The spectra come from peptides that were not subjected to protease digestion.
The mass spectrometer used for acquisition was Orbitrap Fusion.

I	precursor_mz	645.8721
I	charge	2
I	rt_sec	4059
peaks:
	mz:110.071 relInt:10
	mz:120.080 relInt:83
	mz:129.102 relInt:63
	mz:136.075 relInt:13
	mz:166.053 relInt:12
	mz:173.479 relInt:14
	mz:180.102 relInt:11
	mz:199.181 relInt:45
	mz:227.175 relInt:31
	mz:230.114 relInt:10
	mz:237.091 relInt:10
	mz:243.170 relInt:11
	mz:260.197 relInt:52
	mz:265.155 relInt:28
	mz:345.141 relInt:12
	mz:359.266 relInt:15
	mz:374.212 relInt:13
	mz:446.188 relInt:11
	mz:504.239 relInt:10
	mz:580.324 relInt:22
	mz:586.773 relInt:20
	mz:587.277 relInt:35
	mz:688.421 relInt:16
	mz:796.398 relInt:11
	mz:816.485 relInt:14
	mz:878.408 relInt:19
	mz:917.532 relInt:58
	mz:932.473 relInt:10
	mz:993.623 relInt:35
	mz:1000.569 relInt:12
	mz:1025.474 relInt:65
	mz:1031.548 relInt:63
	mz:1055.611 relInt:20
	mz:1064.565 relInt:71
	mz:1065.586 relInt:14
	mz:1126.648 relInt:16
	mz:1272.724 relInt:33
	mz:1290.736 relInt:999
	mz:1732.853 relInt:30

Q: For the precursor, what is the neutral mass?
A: 1289.730 Da, from (m/z − 1.00728) × 2.

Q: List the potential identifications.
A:
1. LLM[Oxidation]TQTDIVKI (0.99)

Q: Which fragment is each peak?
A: a2 = 199.181; b2 = 227.175; y2-NH3 = 243.170; y2 = 260.197; int. QTD = 345.141; y3 = 359.266; b3 = 374.212; int. TQTD = 446.188; b10++ = 580.324; y6 = 688.421; y7 = 816.485; y8 = 917.532; b8 = 932.473; y9-CH4SO = 1000.569; b9 = 1031.548; y9 = 1064.565; p = 1290.736

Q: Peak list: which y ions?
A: y2, y3, y6, y7, y8 and y9.

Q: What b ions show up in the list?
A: b2, b3, b8, b9 and b10.